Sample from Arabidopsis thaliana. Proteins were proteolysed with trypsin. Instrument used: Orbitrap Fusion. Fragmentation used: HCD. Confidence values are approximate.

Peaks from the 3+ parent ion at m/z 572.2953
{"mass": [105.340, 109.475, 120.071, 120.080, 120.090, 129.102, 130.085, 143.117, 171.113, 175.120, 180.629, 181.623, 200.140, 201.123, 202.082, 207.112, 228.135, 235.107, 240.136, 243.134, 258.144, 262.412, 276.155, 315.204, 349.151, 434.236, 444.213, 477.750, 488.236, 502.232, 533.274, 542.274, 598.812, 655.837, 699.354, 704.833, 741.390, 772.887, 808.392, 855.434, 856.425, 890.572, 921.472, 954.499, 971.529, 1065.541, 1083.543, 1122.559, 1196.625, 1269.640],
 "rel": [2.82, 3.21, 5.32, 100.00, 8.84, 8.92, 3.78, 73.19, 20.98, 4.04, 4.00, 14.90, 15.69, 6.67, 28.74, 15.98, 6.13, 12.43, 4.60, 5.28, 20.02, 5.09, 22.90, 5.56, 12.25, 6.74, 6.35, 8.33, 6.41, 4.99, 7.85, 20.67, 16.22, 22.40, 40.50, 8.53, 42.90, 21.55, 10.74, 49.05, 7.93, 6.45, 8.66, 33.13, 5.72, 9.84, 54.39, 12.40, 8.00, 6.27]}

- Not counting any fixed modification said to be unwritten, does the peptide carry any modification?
  No reportable modification.

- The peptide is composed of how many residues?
  Residue count: 15.

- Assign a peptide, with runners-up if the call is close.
  1) GLFSNIEVNPRPDEK [99%]

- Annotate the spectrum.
  imm F (120.08), a2 (143.12), y9 (1083.54), y7 (855.43), y6 (741.39), y12^2+ (699.35), y8 (954.50), int. SN (202.08), y2 (276.16), y11^2+ (655.84), y13^2+ (772.89), b2 (171.11), y9^2+ (542.27), y2-H2O (258.14), y10^2+ (598.81), int. FS-CO (207.11), int. NI-CO (200.14), int. FS (235.11), int. FSN (349.15), y1-H2O (129.10), y8^2+ (477.75), y10 (1196.63), y9-H2O^2+ (533.27), y4 (488.24), int. NI (228.14), int. IE (243.13), b5-NH3 (502.23), y1-NH3 (130.09)